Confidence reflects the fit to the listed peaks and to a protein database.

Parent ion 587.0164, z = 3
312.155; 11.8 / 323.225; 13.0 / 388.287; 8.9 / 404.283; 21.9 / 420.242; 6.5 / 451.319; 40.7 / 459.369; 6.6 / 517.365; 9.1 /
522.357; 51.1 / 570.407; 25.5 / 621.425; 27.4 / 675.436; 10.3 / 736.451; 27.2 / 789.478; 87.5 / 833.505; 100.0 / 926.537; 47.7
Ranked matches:
* [+304.2071]-VLGTNHPDVAK[+304.2071]	99%
Modified residues: a TMTpro tag on the N-terminus and a TMTpro tag on K11 | Calculated mass: 1758.0285 Da | Error: -0.6 ppm | Cleavages seen: 9 of 10 | Source protein: Kinesin light chain 4 (KLC4, Q9NSK0) | Location: 328-338 | Protein's organism: Homo sapiens | Measured neutral mass: 1758.027 Da
Peak labels: internal PDV = 312.155 | b1 = 404.283 | y1 = 451.319 | b2 = 517.365 | y2 = 522.357 | y3 = 621.425 | b4 = 675.436 | y4 = 736.451 | b5 = 789.478 | y5 = 833.505 | b6 = 926.537

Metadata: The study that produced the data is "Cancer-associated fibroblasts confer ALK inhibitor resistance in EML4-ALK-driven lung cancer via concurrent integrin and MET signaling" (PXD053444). Taxonomy: Homo sapiens. Recorded for this sample: run type: fraction series; extract: whole proteome (no phospho-enrichment); tmt channels: vehicle (DMSO) or ALK inhibitor (AL1), monoculture or coculture with fibroblasts, 4 replicates each; fraction: 17. Enzyme used for proteolysis: trypsin. What were the spectra measured on? Q Exactive.